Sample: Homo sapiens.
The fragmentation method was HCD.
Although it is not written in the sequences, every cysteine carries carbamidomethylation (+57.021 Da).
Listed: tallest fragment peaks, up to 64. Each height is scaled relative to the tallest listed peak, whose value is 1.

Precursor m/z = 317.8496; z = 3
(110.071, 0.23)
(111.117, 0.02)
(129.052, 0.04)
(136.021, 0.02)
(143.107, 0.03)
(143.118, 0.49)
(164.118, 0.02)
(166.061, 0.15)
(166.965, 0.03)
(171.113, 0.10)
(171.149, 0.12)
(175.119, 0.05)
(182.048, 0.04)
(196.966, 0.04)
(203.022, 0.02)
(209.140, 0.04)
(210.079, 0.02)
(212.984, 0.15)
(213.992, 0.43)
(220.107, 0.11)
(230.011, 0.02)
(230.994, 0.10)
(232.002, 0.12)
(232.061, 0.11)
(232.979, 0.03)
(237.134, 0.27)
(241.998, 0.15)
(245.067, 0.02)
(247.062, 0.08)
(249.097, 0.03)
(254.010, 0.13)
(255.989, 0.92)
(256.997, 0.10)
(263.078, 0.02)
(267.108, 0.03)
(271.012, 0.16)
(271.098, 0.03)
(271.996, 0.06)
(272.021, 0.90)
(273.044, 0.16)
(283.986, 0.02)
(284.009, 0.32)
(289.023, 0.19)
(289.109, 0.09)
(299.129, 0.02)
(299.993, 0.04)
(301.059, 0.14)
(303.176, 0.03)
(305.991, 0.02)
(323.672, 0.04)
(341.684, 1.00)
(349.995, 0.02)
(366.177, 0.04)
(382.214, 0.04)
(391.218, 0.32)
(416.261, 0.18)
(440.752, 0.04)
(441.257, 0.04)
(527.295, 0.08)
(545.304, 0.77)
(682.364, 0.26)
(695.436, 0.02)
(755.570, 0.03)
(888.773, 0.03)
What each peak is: 110.071 (imm(H)), 143.118 (a2), 171.113 (b2), 175.119 (y1), 303.176 (y2), 341.684 (y5(2+)), 366.177 (internal-VHE), 382.214 (y6-H2O(2+)), 391.218 (y6(2+)), 416.261 (y3), 440.752 (y7(2+)), 527.295 (y4-H2O), 545.304 (y4), 682.364 (y5)
Peptide: AVVHEIQR
Match confidence: confident, 98%
PTMs: none
Precursor error: -2.9 ppm
Explained intensity: 39%
Observed mass: 950.527 Da
Residues the ladder does not order: none